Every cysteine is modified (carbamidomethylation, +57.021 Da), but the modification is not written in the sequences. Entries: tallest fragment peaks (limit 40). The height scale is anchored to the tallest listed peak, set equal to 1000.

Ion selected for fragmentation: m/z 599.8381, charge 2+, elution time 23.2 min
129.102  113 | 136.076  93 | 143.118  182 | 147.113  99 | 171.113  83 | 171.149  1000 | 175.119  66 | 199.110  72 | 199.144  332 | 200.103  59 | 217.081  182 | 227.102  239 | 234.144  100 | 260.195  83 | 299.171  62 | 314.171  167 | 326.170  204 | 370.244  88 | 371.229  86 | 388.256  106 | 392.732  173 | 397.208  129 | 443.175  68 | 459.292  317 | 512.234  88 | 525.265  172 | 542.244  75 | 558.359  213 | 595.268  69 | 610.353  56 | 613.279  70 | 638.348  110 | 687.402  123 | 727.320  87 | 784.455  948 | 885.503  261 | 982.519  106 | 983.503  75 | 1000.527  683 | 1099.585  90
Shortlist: {"VVDTPEVAQLK": "very strong, 99%"}
Modifications: none | Molecular formula: C53H91N13O18 | Theoretical neutral mass: 1197.6605 Da | Precursor mass error: +1.0 ppm | Intensity explained: 88% | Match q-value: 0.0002 | Taxon: Apis mellifera | Residues whose order the peaks leave open: none
Peaks accounted for: 129.102 (y1-H2O), 143.118 (internal VA-CO), 147.113 (y1), 171.113 (internal VA), 171.149 (a2), 199.144 (b2), 200.103 (internal AQ), 217.081 (internal DT), 227.102 (internal PE), 260.195 (y2), 299.171 (internal VAQ), 314.171 (b3), 326.170 (internal PEV), 370.244 (y3-H2O), 371.229 (y3-NH3), 388.256 (y3), 392.732 (y7++), 397.208 (b4-H2O), 443.175 (internal DTPE), 459.292 (y4), 525.265 (internal PEVAQ), 558.359 (y5), 638.348 (internal PEVAQL), 687.402 (y6), 784.455 (y7), 885.503 (y8), 982.519 (y9-H2O), 983.503 (y9-NH3), 1000.527 (y9)

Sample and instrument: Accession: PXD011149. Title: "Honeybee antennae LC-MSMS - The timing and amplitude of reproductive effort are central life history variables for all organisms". The material is from Apis mellifera. The study asks why honey bees selected for royal jelly production raise far more queens, focusing on sensory differences in nurse bees. Antennal proteomes of nurse bees from unselected Italian bees and royal jelly bees (3 colonies each) were compared by label-free quantification. The peptides come from proteins digested with trypsin. Mass spectrometer: Q Exactive.